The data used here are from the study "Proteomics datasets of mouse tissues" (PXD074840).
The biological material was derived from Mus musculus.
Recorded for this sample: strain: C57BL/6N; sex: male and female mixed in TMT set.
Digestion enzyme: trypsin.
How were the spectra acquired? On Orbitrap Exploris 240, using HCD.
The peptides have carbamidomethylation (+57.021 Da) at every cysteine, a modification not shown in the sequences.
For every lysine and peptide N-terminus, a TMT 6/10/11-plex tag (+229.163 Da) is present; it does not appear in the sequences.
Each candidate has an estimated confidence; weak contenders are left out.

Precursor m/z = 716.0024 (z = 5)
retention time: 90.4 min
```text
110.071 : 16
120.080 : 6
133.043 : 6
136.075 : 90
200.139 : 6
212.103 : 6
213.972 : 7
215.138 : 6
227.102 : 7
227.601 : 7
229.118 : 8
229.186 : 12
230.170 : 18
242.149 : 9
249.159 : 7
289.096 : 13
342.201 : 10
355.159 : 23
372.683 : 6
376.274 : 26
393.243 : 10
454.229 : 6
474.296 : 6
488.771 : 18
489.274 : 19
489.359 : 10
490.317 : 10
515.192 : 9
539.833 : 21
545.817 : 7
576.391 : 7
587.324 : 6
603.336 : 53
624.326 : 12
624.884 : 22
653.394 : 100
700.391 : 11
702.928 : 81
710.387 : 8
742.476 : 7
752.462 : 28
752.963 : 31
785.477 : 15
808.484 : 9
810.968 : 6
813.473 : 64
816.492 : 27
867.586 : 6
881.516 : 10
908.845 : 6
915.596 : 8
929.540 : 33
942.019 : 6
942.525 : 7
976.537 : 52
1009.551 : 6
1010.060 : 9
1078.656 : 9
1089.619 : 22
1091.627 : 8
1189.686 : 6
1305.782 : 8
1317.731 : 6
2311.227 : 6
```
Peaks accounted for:
- 376.274: y1 +K
- 915.596: y6
- 1078.656: y7 +Y
- 539.833: y7^2
- 624.884: y9^2 +GI
- 1305.782: y10 +G
- 653.394: y10^2
- 702.928: y11^2 +V
- 752.462: y12^2 +V
- 816.492: y13^2 +Q
- 929.540: y15^2 +PE
- 1009.551: y16^2 +C
- 474.296: b2 +LM
- 603.336: b3 +E
- 700.391: b4 +P
- 813.473: b5 +I
- 976.537: b6 +Y
- 1089.619: b7 +L
- 1317.731: b9 +VE
- 742.476: y4-17
- 785.477: a5
- 227.102: internal EP
- 229.118: internal VE
- 242.149: internal IQ
- 289.096: internal QC
- 342.201: internal LVE
- 355.159: internal PEQ
- 454.229: internal PEQV
- 515.192: internal QCPE
- 133.043: immonium C(cam)
- 136.075: immonium Y
- 230.170: tag ion
- 752.963: y12^2 isotope
- 1010.060: y16^2 isotope
Peptide: LMEPIYLVEIQCPEQVVGGIYGVLNRK (0.99)
Backbone bonds with an ion: 17 of 26; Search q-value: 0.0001; Protein's organism: Mus musculus; Observed mass: 3574.976 Da; Residues the ladder does not order: L1-M2, V8-E9, I10-Q11, P13-E14, G19-I20, G22-R26